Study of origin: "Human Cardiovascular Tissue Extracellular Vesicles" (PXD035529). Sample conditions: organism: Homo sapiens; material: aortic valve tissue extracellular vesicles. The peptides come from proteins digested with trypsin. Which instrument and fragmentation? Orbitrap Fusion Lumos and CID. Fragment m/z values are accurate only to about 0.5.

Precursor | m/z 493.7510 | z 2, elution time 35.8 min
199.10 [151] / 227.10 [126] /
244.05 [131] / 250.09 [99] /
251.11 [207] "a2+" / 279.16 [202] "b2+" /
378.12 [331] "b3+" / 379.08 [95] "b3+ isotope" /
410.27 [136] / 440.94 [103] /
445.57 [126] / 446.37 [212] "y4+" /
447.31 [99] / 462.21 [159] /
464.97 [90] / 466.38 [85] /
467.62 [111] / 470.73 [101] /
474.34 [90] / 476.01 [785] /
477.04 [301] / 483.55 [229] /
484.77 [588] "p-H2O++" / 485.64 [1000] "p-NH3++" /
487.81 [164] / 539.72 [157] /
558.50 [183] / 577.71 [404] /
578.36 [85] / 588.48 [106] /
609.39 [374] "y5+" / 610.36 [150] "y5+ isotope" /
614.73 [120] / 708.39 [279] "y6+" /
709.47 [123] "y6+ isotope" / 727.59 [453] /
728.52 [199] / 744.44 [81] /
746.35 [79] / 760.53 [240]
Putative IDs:
1) DYVYGITR - high
PTMs: none
Formula: C45H67N11O14
Precursor error: +0.6 ppm
Intensity explained: 41%
Backbone bonds with an ion: 3 of 7
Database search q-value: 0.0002
Protein match: Peptide ABC transporter substrate-binding protein (oppA_5, A0A4U9RLL0)